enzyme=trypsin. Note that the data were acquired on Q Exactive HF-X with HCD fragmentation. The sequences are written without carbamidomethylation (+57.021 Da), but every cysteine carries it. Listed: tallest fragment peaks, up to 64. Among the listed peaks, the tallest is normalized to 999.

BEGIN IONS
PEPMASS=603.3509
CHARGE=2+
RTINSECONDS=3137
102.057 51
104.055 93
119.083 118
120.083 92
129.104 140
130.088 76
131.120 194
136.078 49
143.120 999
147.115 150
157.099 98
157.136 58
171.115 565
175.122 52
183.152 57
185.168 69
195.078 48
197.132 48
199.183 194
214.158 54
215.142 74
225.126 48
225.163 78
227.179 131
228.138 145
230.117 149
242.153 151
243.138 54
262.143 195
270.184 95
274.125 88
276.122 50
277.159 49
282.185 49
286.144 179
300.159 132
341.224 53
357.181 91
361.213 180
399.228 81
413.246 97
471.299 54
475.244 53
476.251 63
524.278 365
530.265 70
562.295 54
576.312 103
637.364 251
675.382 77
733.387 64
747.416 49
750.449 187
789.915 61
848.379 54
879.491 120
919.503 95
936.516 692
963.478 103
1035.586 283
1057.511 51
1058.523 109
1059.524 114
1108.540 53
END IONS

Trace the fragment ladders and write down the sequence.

Taking the precursor at m/z 603.3509 with its charge of 2+, we get a neutral mass of 1204.687 Da.

For the y series, read from the C-terminus and start from water plus a proton (19.018):
y1 147.115: +128.097 = K
y2 262.143: +115.028 = D
y3 361.213: +99.070 = V
y4 524.278: +163.065 = Y
y5 637.364: +113.086 = L/I
y6 750.449: +113.085 = L/I
y7 879.491: +129.042 = E
y8 936.516: +57.025 = G
y9 1035.586: +99.070 = V
End of the y ladder to MH+: 170.11 = a gap (could be A + V, or G + L/I, in either order)

Reading from the N-terminal end, the b series starts at a proton (1.007):
b2 171.115: +170.108 = a gap (could be A + V, or G + L/I, in either order)
b3 270.184: +99.069 = V

These singly charged ions give only part of the sequence: (170.108 Da)VGELLYVDK. Any L could be I.

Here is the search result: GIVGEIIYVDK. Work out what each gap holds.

The gap of 170.108 is GI, calculated 170.106.
Calculated mass 1204.670 Da; observed 1204.687 Da.

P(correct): 99%
Peak labels: a2 (143.12), y8 (936.52), b2 (171.12), y4 (524.28), y9 (1035.59), y5 (637.36), y2 (262.14), internal II-CO (199.18), y6 (750.45), y3 (361.21), internal VGE (286.14), y1 (147.12), y1-H2O (129.10), internal GEI (300.16), internal II (227.18), y7 (879.49), internal VG (157.10), internal GEII (413.25), b3 (270.18), internal IVGE (399.23), y1-NH3 (130.09), internal EI-CO (215.14), internal EI (243.14), E immonium (102.06), Y immonium (136.08), internal IY (277.16), internal EI-H2O (225.13)